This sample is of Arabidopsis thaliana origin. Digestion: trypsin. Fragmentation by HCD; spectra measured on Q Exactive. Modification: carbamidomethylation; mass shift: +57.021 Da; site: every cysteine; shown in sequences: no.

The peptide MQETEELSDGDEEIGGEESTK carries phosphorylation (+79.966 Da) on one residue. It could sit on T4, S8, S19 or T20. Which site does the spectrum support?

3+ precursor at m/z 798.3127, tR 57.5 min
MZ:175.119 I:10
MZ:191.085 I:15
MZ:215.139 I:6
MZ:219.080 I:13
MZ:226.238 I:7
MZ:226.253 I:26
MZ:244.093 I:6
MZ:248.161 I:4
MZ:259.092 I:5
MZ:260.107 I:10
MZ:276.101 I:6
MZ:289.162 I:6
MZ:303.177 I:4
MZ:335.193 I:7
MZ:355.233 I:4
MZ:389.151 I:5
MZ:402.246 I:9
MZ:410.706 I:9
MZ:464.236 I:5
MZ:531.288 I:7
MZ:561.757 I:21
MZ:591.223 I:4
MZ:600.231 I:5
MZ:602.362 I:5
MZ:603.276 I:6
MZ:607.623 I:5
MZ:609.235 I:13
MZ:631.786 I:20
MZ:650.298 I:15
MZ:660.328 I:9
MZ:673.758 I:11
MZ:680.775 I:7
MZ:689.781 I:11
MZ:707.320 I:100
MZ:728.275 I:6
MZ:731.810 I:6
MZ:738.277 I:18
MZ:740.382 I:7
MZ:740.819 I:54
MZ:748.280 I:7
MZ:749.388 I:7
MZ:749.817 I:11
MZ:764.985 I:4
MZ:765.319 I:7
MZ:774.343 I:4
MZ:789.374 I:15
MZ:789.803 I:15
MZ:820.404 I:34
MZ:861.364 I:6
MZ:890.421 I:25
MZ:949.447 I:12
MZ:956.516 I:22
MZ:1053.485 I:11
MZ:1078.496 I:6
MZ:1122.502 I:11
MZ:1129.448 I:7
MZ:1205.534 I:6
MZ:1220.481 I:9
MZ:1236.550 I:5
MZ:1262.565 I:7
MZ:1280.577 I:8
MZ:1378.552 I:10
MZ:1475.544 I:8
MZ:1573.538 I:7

Modification site S8, peptide MQETEELS[Phospho]DGDEEIGGEESTK. It is S8, and not T4, that fits b6+ at 748.280 and b7+ at 861.364. Ion(s) y6+ at 650.298, y7+ at 707.320 and y8+ at 820.404: match for S8, no match for S19. The signal assigned to y6+ at 650.298, y7+ at 707.320 and y8+ at 820.404 is compatible with S8 and not with T20.

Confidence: confident, 99%
Peak identities: 248.161: y2+ | 335.193: y3+ | 464.236: y4+ | 650.298: y6+ | 707.320: y7+ | 820.404: y8+ | 410.706: y8++ | 949.447: y9+ | 1078.496: y10+ | 260.107: b2+ | 389.151: b3+ | 748.280: b6+ | 861.364: b7+ | 1573.538: b13+ | 774.343: y15-H3PO4++ | 1475.544: b13-H3PO4+ | 244.093: internal-GGE